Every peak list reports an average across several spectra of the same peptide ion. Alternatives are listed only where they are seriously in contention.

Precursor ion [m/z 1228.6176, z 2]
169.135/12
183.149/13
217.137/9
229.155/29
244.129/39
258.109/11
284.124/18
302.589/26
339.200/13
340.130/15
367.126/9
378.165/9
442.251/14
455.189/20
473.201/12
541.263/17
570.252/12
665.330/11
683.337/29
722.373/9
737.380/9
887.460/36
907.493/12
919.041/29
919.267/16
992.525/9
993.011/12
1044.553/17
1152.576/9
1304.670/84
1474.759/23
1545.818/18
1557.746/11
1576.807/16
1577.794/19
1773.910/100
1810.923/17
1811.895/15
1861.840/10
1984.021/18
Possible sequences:
* GASAGEPIPMAGIPYHAVENYLAK 0.90
PTMs: none | Theoretical neutral mass: 2455.2206 Da | Matched intensity: 59% | Bond coverage: 9 of 23 | Source protein: DNA mismatch repair protein MutS (mutS, P23909) | Protein positions: 59-82 | Organism: Escherichia coli | Order not fixed by the main ion series: G1-E6, P9-M10, G12-I13, P14-Y15, A17-V18, E19-K24
Interpreted peaks: int(AGE) 258.109, int(GEP) 284.124, int(AGIP) 339.200, b6-H2O 455.189, b6 473.201, b7 570.252, b8-H2O 665.330, b8 683.337, y6 737.380, y16++ 887.460, y8 907.493, y18++ 992.525, y18++ iso1 993.011, y9 1044.553, b13 1152.576, y11 1304.670, y13 1474.759, y14 1545.818, y16 1773.910, y18 1984.021

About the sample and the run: The sample was sourced from Escherichia coli. Fragmented by HCD.